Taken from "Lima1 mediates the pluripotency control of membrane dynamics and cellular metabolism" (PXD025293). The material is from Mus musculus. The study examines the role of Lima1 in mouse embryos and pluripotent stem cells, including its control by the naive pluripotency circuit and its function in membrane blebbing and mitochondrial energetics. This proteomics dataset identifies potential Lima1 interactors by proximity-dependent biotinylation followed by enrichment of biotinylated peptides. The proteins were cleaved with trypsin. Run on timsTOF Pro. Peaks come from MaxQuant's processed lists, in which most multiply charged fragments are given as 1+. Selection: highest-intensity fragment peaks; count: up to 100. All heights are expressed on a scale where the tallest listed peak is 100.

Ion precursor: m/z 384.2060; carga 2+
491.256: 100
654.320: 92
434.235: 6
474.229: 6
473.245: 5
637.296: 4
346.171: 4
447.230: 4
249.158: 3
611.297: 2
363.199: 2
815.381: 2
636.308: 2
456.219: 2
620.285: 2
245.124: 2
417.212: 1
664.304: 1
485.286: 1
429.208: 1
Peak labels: a2 = 249.16, y3-17 = 346.17, y3 = 363.20, y4-17 = 417.21, y4 = 434.24, y5-18 = 473.25, b5-18 = 474.23, y5 = 491.26, y6-18 = 636.31, y6-17 = 637.30, y6 = 654.32
Candidates, best first:
1. IYGASTR (very high, 98%)
Mods: none; Molecular formula: C33H54N10O11; Calculated mass: 766.3974 Da; Intensity explained: 92%; Cleavages seen: 4 of 6; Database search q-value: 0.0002; Precursor neutral mass: 766.397 Da; Specificity: one end was not made by the enzyme; Order not fixed by the main ion series: S5-R7